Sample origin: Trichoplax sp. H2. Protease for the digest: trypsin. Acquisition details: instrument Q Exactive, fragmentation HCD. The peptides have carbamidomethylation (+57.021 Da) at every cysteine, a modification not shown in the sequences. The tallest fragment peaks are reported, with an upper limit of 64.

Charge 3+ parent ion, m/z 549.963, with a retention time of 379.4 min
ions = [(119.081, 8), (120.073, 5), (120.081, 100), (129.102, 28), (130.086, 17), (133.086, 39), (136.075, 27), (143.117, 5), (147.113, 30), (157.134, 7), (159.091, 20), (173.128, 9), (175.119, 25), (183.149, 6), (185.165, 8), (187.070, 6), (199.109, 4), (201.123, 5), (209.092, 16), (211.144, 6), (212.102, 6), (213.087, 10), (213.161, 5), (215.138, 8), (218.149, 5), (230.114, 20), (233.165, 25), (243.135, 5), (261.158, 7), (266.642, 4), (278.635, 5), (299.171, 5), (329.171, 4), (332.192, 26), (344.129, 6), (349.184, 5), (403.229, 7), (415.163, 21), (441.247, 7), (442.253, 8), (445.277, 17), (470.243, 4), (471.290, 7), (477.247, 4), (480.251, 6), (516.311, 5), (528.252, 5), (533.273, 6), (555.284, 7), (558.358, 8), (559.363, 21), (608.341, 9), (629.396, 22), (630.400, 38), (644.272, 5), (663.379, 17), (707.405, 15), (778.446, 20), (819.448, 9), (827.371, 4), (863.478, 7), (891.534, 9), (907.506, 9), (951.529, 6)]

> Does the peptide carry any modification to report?
No modification to report.

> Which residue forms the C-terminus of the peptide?
K, lysine.

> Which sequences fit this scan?
TQPDMAILAVNTFVK (confidence 99%)

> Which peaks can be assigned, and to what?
[(120.081, "imm(F)"), (129.102, "y1-H2O"), (130.086, "y1-NH3"), (147.113, "y1"), (212.102, "b2-H2O"), (213.087, "b2-NH3"), (230.114, "b2"), (299.171, "a3"), (344.129, "internal PDM"), (415.163, "internal PDMA"), (441.247, "y12³⁺"), (528.252, "internal PDMAI"), (608.341, "y5"), (644.272, "b6"), (707.405, "y6"), (778.446, "y7"), (891.534, "y8")]